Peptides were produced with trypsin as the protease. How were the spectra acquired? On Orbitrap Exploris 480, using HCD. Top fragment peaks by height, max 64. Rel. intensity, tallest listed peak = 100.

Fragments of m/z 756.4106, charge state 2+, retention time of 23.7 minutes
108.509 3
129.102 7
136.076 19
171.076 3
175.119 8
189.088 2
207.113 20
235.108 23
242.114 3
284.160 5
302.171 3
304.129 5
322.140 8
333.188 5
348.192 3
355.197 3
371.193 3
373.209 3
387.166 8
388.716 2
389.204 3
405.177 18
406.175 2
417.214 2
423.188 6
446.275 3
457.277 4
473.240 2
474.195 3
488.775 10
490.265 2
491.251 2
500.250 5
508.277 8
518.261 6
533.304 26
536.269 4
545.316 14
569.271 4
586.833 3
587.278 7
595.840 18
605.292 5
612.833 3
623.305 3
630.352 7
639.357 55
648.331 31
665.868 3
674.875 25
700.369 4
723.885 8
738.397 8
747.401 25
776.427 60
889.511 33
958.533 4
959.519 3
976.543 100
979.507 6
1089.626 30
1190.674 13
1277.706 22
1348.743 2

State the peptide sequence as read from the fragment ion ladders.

The uncharged mass of the precursor at m/z 756.4106 (2+) is 1510.807 Da.

y ions read from the C-terminal end; the starting point is water plus a proton (19.018):
y1 175.119: +156.101 = R
y3 333.188: +158.069 = possibly A + S, or G + T (order not shown)
y4 446.275: +113.087 = L/I
y5 533.304: +87.029 = S
y6 648.331: +115.027 = D
y7 776.427: +128.096 = K
y8 889.511: +113.084 = L/I
y9 976.543: +87.032 = S
y10 1089.626: +113.083 = L/I
y11 1190.674: +101.048 = T
y12 1277.706: +87.032 = S
y13 1348.743: +71.037 = A
Going from the last y ion to the whole peptide (MH+): 163.07 = Y

The b series is read from the N-terminus and starts from a proton (1.007):
b2 235.108: +234.101 = possibly A + Y, or F + S, or H + P (order not shown)
b3 322.140: +87.032 = S
b4 423.188: +101.048 = T
b5 536.269: +113.081 = L/I
b6 623.305: +87.036 = S
b 979.507: +356.202 = an unresolved gap

Combined: YASTLSLKDSL[158.069]R. These steps give only the mass of each gap. I and L are not distinguished.

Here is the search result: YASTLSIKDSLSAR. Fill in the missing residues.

158.069 = SA (calculated 158.069)
Peptide mass: 1510.799 Da (calculated).

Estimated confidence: firm
Annotated peaks:
mz,ion
976.543,y9
776.427,y7
639.357,y12^2
889.511,y8
648.331,y6
1089.626,y10
533.304,y5
674.875,y13^2
747.401,precursor-H2O^2
235.108,b2
1277.706,y12
207.113,a2
136.076,immonium Y
595.840,y11^2
405.177,b4-H2O
545.316,y10^2
1190.674,y11
488.775,y9^2
322.140,b3
175.119,y1
508.277,a5
630.352,y12-H2O^2
979.507,b9
423.188,b4
518.261,b5-H2O
333.188,y3
284.160,internal STL-H2O
304.129,b3-H2O
605.292,b6-H2O
536.269,b5
958.533,y9-H2O
623.305,b6
373.209,internal ASTL
959.519,y9-NH3
446.275,y4
171.076,internal ST-H2O
665.868,y13-H2O^2
586.833,y11-H2O^2
302.171,internal STL
389.204,internal STLS
388.716,y7^2
189.088,internal ST
1348.743,y13